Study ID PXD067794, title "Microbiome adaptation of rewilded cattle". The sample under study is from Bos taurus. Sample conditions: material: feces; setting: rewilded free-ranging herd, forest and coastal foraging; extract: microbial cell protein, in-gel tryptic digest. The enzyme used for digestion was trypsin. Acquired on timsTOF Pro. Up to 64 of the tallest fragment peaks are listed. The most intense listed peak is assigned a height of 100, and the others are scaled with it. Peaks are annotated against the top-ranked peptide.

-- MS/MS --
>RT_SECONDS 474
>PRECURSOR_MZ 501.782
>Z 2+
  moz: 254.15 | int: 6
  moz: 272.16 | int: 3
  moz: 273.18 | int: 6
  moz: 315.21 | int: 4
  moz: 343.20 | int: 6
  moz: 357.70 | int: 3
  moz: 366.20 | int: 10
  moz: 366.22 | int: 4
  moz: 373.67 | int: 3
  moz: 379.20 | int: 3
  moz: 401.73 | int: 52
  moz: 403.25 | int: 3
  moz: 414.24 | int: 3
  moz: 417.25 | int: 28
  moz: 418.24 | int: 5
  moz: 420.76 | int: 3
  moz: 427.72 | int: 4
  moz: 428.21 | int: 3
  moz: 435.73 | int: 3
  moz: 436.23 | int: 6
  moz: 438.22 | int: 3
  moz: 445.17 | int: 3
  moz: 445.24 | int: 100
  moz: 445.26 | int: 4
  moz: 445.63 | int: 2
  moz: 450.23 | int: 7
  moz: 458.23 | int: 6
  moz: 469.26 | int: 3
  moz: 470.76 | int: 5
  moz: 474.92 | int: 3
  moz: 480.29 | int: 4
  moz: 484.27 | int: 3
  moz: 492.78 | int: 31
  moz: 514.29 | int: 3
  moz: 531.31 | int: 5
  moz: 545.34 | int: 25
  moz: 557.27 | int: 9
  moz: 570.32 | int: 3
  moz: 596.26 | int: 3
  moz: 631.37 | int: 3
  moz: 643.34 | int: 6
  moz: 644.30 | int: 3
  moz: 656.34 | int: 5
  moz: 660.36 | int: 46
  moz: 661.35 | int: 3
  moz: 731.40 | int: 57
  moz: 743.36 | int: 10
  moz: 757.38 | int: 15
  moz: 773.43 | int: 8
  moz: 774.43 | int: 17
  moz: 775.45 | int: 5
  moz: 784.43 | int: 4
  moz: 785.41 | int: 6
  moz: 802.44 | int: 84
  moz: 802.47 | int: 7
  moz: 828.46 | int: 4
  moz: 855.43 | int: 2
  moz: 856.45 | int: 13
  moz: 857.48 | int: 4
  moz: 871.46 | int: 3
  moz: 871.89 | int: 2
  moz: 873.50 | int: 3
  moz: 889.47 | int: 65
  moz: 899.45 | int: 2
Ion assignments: 417.25 y4 | 545.34 y5 | 273.18 y5^2 | 660.36 y6 | 731.40 y7 | 366.20 y7^2 | 802.44 y8 | 401.73 y8^2 | 889.47 y9 | 445.24 y9^2 | 272.16 b3 | 343.20 b4 | 458.23 b5 | 643.34 b7 | 757.38 b8 | 379.20 b8^2 | 856.45 b9 | 784.43 y8-18 | 785.41 y8-17 | 871.46 y9-18 | 436.23 y9-18^2 | 254.15 b3-18 | 315.21 a4 | 828.46 a9 | 492.78 prec-18^2
Candidate peptides: {"LSAADKGNVK": 0.99}
Elemental formula: C42H75N13O15; Theoretical neutral mass: 1001.5506 Da; Share of listed intensity explained: 78%; Termini: one end was not made by the enzyme; Order taken from the database: none